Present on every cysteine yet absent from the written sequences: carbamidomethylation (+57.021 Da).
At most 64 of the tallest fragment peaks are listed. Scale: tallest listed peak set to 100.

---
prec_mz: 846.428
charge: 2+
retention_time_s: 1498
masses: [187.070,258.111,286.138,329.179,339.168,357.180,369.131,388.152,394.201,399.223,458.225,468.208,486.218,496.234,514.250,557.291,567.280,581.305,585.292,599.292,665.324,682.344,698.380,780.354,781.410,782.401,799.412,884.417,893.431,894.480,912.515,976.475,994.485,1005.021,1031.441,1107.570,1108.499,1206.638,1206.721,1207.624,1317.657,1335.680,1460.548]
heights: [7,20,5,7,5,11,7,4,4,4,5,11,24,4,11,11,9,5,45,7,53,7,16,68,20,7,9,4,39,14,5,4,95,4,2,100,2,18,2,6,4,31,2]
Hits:
1) AGEVEVITIDPTEYR (very high, 99%)
Molecular formula: C74H118N18O27 | Theoretical neutral mass: 1690.8414 Da | Explained intensity: 90% | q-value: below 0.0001
Peak annotations: 187.070 (internal-GE); 258.111 (b3); 286.138 (internal-GEV); 339.168 (b4-H2O); 357.180 (b4); 458.225 (a5); 468.208 (b5-H2O); 486.218 (b5); 557.291 (a6); 567.280 (b6-H2O); 585.292 (b6); 665.324 (y5); 698.380 (b7); 780.354 (y6); 781.410 (b8-H2O); 782.401 (y13++); 799.412 (b8); 893.431 (y7); 894.480 (b9-H2O); 912.515 (b9); 976.475 (y8-H2O); 994.485 (y8); 1107.570 (y9); 1206.638 (y10); 1207.624 (b12-H2O); 1317.657 (y11-H2O); 1335.680 (y11)

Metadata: Recorded for this sample: organism: Schwanniomyces etchellsii; strain: CECT 11406; material: yeast cells. Proteins were subjected to digestion with trypsin. MS instrument: TripleTOF 6600+.